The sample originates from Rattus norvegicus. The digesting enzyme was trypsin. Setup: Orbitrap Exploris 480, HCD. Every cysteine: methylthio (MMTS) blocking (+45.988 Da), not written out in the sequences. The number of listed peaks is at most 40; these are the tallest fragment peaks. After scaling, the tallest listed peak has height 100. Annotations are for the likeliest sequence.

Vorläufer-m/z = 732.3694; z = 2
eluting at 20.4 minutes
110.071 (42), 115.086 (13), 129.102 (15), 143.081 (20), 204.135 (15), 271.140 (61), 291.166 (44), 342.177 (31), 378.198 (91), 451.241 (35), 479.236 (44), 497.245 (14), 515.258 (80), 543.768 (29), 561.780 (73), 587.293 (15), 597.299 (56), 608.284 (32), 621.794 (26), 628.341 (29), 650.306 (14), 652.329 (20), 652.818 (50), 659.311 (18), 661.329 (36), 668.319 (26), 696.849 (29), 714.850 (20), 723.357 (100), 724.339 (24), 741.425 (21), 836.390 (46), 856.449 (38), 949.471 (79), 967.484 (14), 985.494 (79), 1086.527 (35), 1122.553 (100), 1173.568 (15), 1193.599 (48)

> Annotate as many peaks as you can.
204.135  y2 +GK
291.166  y3 +S
378.198  y4 +S
515.258  y5 +H
628.341  y6 +I
741.425  y7 +I
856.449  y8 +D
985.494  y9 +E
1122.553  y10 +H
561.780  y10++
1193.599  y11 +A
597.299  y11++
661.329  y12++ +Q
696.849  y13++ +A
143.081  b2 +AA
271.140  b3 +Q
342.177  b4 +A
479.236  b5 +H
608.284  b6 +E
836.390  b8 +DI
949.471  b9 +I
1086.527  b10 +H
543.768  b10++
1173.568  b11 +S
659.311  b13++ +SG
129.102  y1-H2O
497.245  y5-H2O
967.484  y9-H2O
652.329  y12-H2O++
652.818  y12-NH3++
621.794  b12-H2O++
650.306  b13-H2O++
115.086  a2
451.241  a5
723.357  prec-H2O++
110.071  H immonium

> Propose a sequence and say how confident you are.
AAQAHEDIIHSSGK
Confidence: 99%

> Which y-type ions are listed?
y2, y3, y4, y5, y6, y7, y8, y9, y10, y11, y12 and y13.

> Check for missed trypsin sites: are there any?
No.

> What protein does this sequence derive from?
Quinone oxidoreductase (Cryz, Q6AYT0), residues 308 to 321.

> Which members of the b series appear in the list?
b2, b3, b4, b5, b6, b8, b9, b10, b11 and b13.